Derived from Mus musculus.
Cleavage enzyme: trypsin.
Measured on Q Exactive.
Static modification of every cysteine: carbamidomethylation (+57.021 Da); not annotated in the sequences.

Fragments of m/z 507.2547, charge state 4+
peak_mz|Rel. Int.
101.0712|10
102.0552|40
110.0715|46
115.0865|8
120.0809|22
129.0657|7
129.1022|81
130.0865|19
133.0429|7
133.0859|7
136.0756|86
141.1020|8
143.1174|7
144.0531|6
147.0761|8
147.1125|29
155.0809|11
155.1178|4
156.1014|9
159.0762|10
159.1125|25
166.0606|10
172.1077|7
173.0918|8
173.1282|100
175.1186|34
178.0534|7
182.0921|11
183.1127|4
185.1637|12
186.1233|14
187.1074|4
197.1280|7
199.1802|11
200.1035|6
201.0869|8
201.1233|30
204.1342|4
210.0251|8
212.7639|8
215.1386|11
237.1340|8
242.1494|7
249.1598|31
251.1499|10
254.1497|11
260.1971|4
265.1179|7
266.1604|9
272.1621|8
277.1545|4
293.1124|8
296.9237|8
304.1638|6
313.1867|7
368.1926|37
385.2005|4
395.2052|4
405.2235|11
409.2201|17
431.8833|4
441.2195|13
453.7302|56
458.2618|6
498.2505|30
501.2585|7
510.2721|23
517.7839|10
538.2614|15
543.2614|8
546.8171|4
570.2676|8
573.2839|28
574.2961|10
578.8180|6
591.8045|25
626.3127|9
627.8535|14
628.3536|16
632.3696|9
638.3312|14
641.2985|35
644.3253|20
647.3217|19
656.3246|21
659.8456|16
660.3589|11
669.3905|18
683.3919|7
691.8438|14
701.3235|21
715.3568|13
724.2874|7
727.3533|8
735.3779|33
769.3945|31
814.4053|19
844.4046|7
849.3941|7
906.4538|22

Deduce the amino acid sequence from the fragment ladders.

A precursor at m/z 507.2547 with charge 4+ means a neutral mass of 2024.990 Da.

For the y series, read from the C-terminus and start from water plus a proton (19.018):
y1 175.1186: +156.1008 = R
y2 304.1638: +129.0452 = E
y3 441.2195: +137.0557 = H
y4 570.2676: +129.0481 = E
y5 641.2985: +71.0309 = A
y6 769.3945: +128.0960 = K
y7 906.4538: +137.0593 = H
The last y ion falls 1119.54 short of MH+, which corresponds to an open gap

b series, reading in from the N-terminus, initial value a proton (1.007):
b? 458.2618: +457.2545 = an open gap
b? 573.2839: +115.0221 = D
b? 644.3253: +71.0414 = A
b? 715.3568: +71.0315 = A
b? 844.4046: +129.0478 = E

Joining the ladders at b 844.4046 and y 906.4538: 276.15 = a gap that fits L/I + Y (order open)

So far the sequence reads [gap 457.2545]DAAE[gap 276.15]HKAEHER, with masses in place of the unread parts.

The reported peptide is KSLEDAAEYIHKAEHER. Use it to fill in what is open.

KSLE accounts for the 457.2545 gap (calc. 457.254).
YI accounts for the 276.15 gap (calc. 276.147).
Peptide mass: 2024.992 Da (calculated).

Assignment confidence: very high
Explained peaks:
y1	175.1186
y2	304.1638
y3	441.2195
y4	570.2676
y5	641.2985
y6	769.3945
y6^2	385.2005
y7	906.4538
y7^2	453.7302
y8^2	510.2721
y9^2	591.8045
y10^2	656.3246
y11^2	691.8438
y14^2	849.3941
b4	458.2618
b5	573.2839
b6	644.3253
b7	715.3568
b8	844.4046
y10-H2O^2	647.3217
b6-H2O	626.3127
imm. E	102.0552
imm. H	110.0715
imm. Y	136.0756